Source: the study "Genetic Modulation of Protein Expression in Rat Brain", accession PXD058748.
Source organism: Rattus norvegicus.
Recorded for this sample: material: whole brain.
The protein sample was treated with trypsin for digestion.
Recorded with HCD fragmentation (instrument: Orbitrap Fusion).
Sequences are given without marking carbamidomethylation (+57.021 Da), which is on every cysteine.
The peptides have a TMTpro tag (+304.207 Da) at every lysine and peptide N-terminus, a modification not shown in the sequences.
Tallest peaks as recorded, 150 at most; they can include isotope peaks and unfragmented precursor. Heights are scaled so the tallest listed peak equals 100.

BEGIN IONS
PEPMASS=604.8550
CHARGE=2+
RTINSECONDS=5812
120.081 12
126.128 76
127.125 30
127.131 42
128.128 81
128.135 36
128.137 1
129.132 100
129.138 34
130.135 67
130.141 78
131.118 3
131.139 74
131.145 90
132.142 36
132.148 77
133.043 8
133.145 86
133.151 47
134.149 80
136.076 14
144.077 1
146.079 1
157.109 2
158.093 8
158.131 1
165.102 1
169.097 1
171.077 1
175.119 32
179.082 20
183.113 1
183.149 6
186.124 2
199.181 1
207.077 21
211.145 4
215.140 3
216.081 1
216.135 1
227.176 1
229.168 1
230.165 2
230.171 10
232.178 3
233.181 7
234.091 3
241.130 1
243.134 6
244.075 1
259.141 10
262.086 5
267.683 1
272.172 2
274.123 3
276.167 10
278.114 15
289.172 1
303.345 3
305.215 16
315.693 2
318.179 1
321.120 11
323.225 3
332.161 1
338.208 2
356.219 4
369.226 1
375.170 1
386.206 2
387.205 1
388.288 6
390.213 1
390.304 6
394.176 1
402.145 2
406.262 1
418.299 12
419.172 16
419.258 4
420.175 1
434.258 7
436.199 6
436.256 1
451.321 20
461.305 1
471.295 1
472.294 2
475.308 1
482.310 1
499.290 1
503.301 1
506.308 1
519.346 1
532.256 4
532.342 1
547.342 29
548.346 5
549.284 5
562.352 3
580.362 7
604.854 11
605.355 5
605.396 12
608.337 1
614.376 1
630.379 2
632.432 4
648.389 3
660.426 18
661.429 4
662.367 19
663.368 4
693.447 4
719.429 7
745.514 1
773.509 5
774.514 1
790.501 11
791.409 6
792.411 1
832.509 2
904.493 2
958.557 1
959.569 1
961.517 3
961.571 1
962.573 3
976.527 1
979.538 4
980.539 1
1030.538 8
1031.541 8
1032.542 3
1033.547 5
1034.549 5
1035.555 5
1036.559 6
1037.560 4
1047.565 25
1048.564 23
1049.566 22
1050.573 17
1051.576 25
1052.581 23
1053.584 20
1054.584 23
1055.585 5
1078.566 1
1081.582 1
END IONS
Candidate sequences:
* IEILCTR 65%
* IEIICTR 15%
* LELICTR 15%
I/L variants: identical fragment masses.
Observed mass: 1207.695 Da
Marked peaks for the leading candidate: reporter = 126.128, reporter = 127.125, reporter = 127.131, reporter = 128.128, reporter = 128.135, reporter = 128.137, reporter = 129.132, reporter = 129.138, reporter = 130.135, reporter = 130.141, reporter = 131.139, reporter = 131.145, reporter = 132.142, reporter = 132.148, imm. C(cam) = 133.043, reporter = 133.145, reporter = 133.151, reporter = 134.149, y1-H2O = 157.109, y1-NH3 = 158.093, y1 = 175.119, y2-NH3 = 259.141, y2 = 276.167, cleaved tag = 305.215, internal EIL-H2O = 338.208, internal EIL = 356.219, internal LCT = 375.170, internal ILC = 387.205, a1 = 390.304, b1 = 418.299, y3-NH3 = 419.172, y3-NH3 isotope = 420.175, y3 = 436.199, a2 = 519.346, y4-NH3 = 532.256, b2 = 547.342, b2 isotope = 548.346, y4 = 549.284, precursor^2 = 604.854, precursor^2 isotope = 605.355, a3 = 632.432, b3 = 660.426, b3 isotope = 661.429, y5 = 662.367, y5 isotope = 663.368, a4 = 745.514, b4 = 773.509, b4 isotope = 774.514, y6 = 791.409, y6 isotope = 792.411